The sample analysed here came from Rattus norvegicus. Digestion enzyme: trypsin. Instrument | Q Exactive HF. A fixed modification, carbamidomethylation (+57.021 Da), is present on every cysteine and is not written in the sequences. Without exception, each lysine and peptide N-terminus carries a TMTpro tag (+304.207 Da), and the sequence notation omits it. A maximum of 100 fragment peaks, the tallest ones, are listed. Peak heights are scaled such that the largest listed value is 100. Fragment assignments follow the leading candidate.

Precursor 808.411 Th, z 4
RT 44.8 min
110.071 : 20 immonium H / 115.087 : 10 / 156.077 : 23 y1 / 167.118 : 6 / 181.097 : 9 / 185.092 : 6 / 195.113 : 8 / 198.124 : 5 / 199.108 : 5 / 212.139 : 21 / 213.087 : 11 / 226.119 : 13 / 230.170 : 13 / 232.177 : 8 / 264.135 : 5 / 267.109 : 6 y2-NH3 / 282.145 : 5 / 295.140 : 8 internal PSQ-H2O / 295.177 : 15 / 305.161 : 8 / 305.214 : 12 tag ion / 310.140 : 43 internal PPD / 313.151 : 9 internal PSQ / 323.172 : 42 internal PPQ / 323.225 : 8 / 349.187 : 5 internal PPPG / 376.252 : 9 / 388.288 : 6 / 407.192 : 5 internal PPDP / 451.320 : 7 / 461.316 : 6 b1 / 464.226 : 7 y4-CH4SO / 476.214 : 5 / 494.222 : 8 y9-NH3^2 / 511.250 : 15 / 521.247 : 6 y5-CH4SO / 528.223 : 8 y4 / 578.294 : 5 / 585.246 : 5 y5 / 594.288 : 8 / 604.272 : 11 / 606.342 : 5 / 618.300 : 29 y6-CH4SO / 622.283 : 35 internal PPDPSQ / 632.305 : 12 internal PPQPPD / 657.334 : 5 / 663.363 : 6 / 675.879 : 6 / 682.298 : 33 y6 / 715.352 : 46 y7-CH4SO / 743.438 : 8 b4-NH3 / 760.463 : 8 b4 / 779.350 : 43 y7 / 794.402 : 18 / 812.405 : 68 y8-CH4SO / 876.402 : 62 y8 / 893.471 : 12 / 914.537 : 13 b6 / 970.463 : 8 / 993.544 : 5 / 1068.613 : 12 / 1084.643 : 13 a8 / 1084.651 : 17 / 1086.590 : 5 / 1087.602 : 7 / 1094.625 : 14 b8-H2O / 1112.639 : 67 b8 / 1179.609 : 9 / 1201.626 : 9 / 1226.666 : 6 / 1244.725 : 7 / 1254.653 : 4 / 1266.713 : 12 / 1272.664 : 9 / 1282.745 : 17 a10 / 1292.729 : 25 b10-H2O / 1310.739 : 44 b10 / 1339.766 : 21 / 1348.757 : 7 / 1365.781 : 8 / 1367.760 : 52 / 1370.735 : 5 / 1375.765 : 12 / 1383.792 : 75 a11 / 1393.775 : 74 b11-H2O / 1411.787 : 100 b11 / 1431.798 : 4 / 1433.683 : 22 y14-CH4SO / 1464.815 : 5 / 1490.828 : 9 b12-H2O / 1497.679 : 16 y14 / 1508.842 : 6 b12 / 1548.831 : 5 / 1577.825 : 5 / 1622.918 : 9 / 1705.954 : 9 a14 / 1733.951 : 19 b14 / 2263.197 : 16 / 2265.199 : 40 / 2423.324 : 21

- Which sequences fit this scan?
  1) RPTTPGPTPTTPPQPPDPSQPPPGPM[+15.9949]QH, 99%